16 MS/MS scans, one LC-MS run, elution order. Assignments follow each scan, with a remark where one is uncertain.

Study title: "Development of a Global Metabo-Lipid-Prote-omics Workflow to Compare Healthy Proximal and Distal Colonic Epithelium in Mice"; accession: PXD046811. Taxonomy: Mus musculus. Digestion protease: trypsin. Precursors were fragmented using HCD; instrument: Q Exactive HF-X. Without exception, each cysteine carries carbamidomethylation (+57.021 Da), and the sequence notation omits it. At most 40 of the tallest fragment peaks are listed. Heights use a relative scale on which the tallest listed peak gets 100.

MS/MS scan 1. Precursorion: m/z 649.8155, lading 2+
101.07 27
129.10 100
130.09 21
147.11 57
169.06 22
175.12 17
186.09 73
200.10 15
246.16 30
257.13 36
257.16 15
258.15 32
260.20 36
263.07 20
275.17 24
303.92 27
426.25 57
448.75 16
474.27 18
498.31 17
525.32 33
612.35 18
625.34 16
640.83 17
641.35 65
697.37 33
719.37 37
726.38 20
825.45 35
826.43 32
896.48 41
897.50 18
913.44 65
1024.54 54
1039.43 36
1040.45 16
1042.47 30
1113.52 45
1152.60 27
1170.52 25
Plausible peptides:
1. KSSFSNSADDIK [very likely]
Molecular formula: C54H87N15O22
Precursor mass error: +1.1 ppm
Matched intensity: 23%
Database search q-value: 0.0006
Peak assignments: 147.11 y1, 260.20 y2, 1170.52 y11, 1039.43 b10, 129.10 y1-18, 130.09 y1-17, 275.17 a3
Apparently also in the isolation window: RLPEETVAQQK/2 at m/z 649.86, with 474.27 y4, 726.38 b6, 825.45 b7, 896.48 b8, 1024.54 b9, 1152.60 b10

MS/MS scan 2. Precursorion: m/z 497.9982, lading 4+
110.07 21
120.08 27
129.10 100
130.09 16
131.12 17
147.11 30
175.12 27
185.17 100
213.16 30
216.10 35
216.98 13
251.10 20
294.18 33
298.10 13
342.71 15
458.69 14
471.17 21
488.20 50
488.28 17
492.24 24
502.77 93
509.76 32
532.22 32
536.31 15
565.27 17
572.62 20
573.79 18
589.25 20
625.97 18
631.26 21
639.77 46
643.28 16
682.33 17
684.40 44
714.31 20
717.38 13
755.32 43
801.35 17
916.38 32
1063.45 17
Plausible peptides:
1. ICHCFSKDEKPVEAIR [very likely]
Molecular formula: C85H137N25O26S2
Precursor mass error: +1.5 ppm
Matched intensity: 25%
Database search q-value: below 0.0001
Peak assignments: 175.12 y1, 488.28 y4, 294.18 y5^2, 684.40 y6, 342.71 y6^2, 572.62 y14^3, 625.97 y15^3, 589.25 b9^2, 916.38 b7-17, 458.69 b7-17^2, 110.07 Imm-H, 120.08 Imm-F

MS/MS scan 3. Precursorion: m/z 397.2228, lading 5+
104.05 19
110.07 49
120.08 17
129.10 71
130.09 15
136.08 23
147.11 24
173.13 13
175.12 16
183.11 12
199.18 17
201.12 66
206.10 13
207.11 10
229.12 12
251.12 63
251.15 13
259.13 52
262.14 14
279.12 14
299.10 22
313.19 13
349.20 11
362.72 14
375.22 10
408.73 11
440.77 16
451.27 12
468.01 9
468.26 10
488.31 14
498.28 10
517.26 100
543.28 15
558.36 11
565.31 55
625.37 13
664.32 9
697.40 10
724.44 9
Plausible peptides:
1. LLKADHHATNGVVHLIDK at M+1 [very likely]
Molecular formula: C88H145N27O25
Matched intensity: 31%
Peak assignments: 147.11 y1, 262.14 y2, 375.22 y3, 488.31 y4, 625.37 y5, 313.19 y5^2, 724.44 y6, 362.72 y6^2, 440.77 y8^2, 129.10 y1-18, 130.09 y1-17, 199.18 a2, 110.07 Imm-H

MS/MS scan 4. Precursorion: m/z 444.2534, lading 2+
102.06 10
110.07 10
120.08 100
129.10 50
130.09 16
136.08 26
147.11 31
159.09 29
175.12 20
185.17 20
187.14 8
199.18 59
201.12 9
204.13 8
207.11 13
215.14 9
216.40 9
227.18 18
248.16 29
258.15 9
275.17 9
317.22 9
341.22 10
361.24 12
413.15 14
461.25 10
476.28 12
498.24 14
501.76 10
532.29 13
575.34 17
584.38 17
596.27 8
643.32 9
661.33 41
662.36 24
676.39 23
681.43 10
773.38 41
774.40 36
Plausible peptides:
1. LLEAWQK [near certain]
Molecular formula: C42H66N10O11
Precursor mass error: +1.1 ppm
Matched intensity: 37%
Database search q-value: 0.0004
Peak assignments: 147.11 y1, 275.17 y2, 461.25 y3, 532.29 y4, 661.33 y5, 227.18 b2, 129.10 y1-18, 130.09 y1-17, 258.15 y2-17, 643.32 y5-18, 199.18 a2, 102.06 Imm-E, 159.09 Imm-W

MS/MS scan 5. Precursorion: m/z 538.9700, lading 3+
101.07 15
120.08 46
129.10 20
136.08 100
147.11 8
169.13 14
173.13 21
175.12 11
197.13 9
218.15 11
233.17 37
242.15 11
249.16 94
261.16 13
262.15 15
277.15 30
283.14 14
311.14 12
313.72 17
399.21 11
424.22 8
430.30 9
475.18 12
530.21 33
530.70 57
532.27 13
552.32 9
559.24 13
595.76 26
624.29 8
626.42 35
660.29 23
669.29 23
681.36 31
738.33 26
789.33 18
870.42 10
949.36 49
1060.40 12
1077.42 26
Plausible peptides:
1. ESATEEKLTPVVLAK [very likely]
Molecular formula: C71H123N17O25
Precursor mass error: +0.4 ppm
Matched intensity: 12%
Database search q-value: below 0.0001
Peak assignments: 147.11 y1, 218.15 y2, 430.30 y4, 626.42 y6, 313.72 y6^2, 129.10 y1-18, 870.42 b8-18
Apparently also in the isolation window: LYFLQCETCHSR/3 at m/z 538.58, with 175.12 y1, 262.15 y2, 277.15 b2, 399.21 y3, 424.22 b3, 559.24 y4, 660.29 y5, 789.33 y6, 949.36 y7, 1077.42 y8

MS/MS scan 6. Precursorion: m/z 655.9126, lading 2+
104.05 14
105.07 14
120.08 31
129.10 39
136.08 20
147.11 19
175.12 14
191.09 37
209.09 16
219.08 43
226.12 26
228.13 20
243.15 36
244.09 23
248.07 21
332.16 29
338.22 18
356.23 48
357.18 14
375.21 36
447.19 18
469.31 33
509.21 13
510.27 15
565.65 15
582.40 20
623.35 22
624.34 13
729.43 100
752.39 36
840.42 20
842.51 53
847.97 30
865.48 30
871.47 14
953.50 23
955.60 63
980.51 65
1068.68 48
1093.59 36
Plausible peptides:
1. NKLILPGLISSR [very likely]
Molecular formula: C59H107N17O16
Precursor mass error: +1.9 ppm
Matched intensity: 39%
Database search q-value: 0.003
Peak assignments: 175.12 y1, 729.43 y7, 842.51 y8, 955.60 y9, 1068.68 y10, 243.15 b2, 356.23 b3, 469.31 b4, 582.40 b5, 226.12 b2-17, 338.22 b3-18
Apparently also in the isolation window: M[+15.9949]ALDIEIATYR/2 at m/z 656.33, with 219.08 b2, 332.16 b3, 447.19 b4, 623.35 y5, 752.39 y6, 865.48 y7, 980.51 y8, 1093.59 y9

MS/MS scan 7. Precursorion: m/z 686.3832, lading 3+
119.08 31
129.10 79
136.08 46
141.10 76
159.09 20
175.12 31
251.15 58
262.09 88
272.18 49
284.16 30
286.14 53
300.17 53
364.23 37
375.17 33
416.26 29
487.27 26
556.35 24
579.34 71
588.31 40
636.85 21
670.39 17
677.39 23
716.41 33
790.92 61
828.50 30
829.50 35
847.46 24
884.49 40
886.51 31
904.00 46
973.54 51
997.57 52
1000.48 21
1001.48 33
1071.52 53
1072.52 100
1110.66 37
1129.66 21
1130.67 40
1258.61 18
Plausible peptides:
1. LHLLPCDVLVSRPAPVDR [very likely]
Molecular formula: C91H153N27O25S
Precursor mass error: +1.3 ppm
Matched intensity: 15%
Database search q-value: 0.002
Peak assignments: 175.12 y1, 790.92 y14^2, 847.46 y15^2, 904.00 y16^2, 251.15 b2, 364.23 b3

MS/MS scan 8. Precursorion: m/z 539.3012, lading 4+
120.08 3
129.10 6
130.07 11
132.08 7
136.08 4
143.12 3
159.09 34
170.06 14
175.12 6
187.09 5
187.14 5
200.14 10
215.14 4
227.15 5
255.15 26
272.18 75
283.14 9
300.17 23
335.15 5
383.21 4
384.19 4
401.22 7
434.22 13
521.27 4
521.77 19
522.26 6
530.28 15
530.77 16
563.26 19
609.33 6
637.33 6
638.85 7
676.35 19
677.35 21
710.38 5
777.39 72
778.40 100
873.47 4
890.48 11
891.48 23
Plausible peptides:
1. LHDKGVLLGIDDLQTNKFK [toss-up]
Peak assignments: 255.15 b7^3, 638.85 b12^2, 129.10 y1-18, 120.08 Imm-F
Apparently also in the isolation window: WLTLEVCR/2 at m/z 538.78, with 175.12 y1, 300.17 b2, 335.15 y2, 401.22 b3, 434.22 y3, 563.26 y4, 676.35 y5, 777.39 y6, 890.48 y7

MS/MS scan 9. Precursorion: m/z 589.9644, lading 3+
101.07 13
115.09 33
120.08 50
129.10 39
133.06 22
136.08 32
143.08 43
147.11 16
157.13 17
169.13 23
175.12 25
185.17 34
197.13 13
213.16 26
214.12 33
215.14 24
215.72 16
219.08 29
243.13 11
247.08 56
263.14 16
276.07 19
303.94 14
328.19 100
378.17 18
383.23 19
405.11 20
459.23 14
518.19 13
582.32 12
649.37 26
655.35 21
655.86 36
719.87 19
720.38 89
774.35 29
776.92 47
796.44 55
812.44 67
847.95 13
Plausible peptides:
1. ELLSNVDQDVHELEK [toss-up]
Peak assignments: 147.11 y1, 655.35 y5, 243.13 b2, 129.10 y1-18, 215.14 a2, 101.07 Imm-Q

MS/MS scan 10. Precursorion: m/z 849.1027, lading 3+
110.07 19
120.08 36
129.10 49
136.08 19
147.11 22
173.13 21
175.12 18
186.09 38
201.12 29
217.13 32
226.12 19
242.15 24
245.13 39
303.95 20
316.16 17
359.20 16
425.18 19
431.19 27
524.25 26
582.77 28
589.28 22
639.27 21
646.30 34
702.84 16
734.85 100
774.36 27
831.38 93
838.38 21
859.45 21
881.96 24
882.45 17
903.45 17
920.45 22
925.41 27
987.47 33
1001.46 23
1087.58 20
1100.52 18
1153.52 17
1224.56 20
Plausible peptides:
1. DRMVNSNLASVEELKEIDVEVR [toss-up]
Peak assignments: 175.12 y1, 859.45 y7, 1001.46 b9

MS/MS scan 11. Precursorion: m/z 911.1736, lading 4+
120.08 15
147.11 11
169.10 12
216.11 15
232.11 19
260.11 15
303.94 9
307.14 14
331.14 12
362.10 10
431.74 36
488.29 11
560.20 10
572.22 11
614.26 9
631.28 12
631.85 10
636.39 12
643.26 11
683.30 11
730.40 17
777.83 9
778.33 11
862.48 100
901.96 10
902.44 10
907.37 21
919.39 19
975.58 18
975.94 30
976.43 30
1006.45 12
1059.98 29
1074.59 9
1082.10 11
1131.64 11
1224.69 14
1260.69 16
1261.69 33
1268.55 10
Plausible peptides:
1. KAHCLSEVEHDTM[+15.9949]PADLPAIAADFVEDQEVCK [very likely]
Molecular formula: C154H241N41O55S3
Precursor mass error: +4.6 ppm
Matched intensity: 28%
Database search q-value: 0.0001
Peak assignments: 147.11 y1, 307.14 y2, 778.33 y6, 907.37 y7, 1006.45 y8, 1268.55 y10, 777.83 b13^2, 919.39 b16^2, 975.94 b17^2, 683.30 b18^3, 1059.98 b19^2, 120.08 Imm-F
Apparently also in the isolation window: CVASNVYGM[+15.9949]AQSVVNLSVHGPPTVSVLPEGPVHVK/4 at m/z 911.97, with 260.11 b2, 331.14 b3, 631.28 b6, 636.39 y6, 862.48 y8

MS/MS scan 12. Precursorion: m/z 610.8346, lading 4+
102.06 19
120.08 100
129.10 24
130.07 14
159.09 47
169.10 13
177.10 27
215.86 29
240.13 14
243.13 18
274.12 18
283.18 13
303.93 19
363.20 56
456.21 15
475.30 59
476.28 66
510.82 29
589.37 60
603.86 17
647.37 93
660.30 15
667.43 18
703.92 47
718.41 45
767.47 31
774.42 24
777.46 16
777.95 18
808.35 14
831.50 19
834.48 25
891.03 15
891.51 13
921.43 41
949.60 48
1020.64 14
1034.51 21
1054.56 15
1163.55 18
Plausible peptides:
1. WTDGSIINFISWAPGKPRPIGK [very likely]
Molecular formula: C115H174N30O29
Precursor mass error: +1.2 ppm
Matched intensity: 56%
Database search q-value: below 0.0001
Peak assignments: 667.43 y6, 949.60 y9, 475.30 y9^2, 1020.64 y10, 510.82 y10^2, 603.86 y11^2, 647.37 y12^2, 703.92 y13^2, 777.46 y14^2, 834.48 y15^2, 891.03 y16^2, 718.41 y20^3, 660.30 b6, 1034.51 b9, 129.10 y1-18, 169.10 int(AP), 274.12 int(SW), 283.18 int(PGK), 120.08 Imm-F, 159.09 Imm-W

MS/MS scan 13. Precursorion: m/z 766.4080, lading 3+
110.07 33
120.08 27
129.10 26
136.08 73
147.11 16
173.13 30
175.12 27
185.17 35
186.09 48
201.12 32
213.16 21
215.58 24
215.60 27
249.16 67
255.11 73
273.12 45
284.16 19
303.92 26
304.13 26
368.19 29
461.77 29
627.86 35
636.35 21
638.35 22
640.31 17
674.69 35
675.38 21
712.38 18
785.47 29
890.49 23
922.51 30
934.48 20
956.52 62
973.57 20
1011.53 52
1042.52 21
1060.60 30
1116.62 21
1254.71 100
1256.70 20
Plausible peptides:
1. GQSLPSVMGSVPEGVLEDIKVR [toss-up]
Peak assignments: 175.12 y1, 1254.71 y11, 627.86 y11^2, 956.52 y18^2, 186.09 b2, 273.12 b3, 255.11 b3-18, 368.19 b4-18, 284.16 int(PSV)

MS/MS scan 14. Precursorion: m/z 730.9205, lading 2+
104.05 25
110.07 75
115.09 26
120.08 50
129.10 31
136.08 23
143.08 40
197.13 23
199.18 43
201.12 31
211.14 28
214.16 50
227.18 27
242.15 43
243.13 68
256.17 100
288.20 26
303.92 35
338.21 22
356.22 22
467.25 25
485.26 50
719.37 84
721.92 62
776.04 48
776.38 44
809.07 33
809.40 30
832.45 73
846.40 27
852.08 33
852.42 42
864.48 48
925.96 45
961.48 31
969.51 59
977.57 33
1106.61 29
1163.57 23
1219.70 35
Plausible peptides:
1. QLLELYLQALEK [very likely]
Molecular formula: C68H113N15O20
Precursor mass error: -1.5 ppm
Matched intensity: 26%
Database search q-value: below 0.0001
Peak assignments: 864.48 y7, 977.57 y8, 1106.61 y9, 1219.70 y10, 242.15 b2, 129.10 y1-18, 338.21 b3-17, 467.25 b4-17, 214.16 a2, 721.92 p-18^2, 356.22 int(LLE), 136.08 Imm-Y
Apparently also in the isolation window: AALLEVFQEAHEQSVGMLHLTESINR/4 at m/z 731.38, with 143.08 b2, 256.17 b3, 719.37 y6, 832.45 y7, 969.51 y8

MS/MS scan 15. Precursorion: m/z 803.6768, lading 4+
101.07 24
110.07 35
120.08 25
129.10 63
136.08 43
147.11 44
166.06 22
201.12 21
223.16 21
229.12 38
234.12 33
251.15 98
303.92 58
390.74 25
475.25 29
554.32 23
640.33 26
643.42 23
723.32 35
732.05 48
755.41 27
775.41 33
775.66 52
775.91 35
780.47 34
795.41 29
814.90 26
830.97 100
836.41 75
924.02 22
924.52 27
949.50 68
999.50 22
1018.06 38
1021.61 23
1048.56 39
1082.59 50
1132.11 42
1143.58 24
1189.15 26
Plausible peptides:
1. LHDEDLLLVEGMSVPKDEAVGALHLIQAAK [very likely]
Molecular formula: C142H235N37O45S
Precursor mass error: -5.5 ppm
Matched intensity: 75%
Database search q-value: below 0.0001
Peak assignments: 147.11 y1, 643.42 y6, 780.47 y7, 390.74 y7^2, 1021.61 y10, 830.97 y16^2, 554.32 y16^3, 924.02 y18^2, 1018.06 y20^2, 1082.59 y21^2, 1132.11 y22^2, 775.41 y29^4, 251.15 b2, 723.32 b6, 836.41 b7, 949.50 b8, 475.25 b8^2, 1048.56 b9, 129.10 y1-18, 201.12 y2-17, 223.16 a2, 229.12 int(DL), 640.33 int(PKDEAV), 101.07 Imm-Q, 110.07 Imm-H, 775.66 y29^4 M+1, 775.91 y29^4 M+2, 924.52 y18^2 M+1

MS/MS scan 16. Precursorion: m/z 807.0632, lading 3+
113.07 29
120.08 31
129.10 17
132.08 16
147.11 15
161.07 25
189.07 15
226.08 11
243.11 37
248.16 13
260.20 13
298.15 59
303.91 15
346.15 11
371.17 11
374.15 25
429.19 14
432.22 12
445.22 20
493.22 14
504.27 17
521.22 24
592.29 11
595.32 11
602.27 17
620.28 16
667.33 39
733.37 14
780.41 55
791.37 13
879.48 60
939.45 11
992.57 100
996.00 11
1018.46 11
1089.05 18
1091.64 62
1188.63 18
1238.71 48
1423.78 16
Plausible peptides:
1. NQWIDNVEKMTGLVDEAIDTK [very likely]
Molecular formula: C104H167N27O37S
Precursor mass error: -2.4 ppm
Matched intensity: 16%
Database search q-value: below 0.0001
Peak assignments: 147.11 y1, 248.16 y2, 791.37 y7, 939.45 y17^2, 996.00 y18^2, 1089.05 y19^2, 243.11 b2, 429.19 b3, 129.10 y1-18, 226.08 b2-17
Apparently also in the isolation window: GMGGAFVLVLYDEIK/2 at m/z 806.43, with 189.07 b2, 260.20 y2, 374.15 b5, 521.22 b6, 620.28 b7, 667.33 y5, 733.37 b8, 780.41 y6, 879.48 y7, 992.57 y8, 1091.64 y9, 1238.71 y10, 1423.78 y13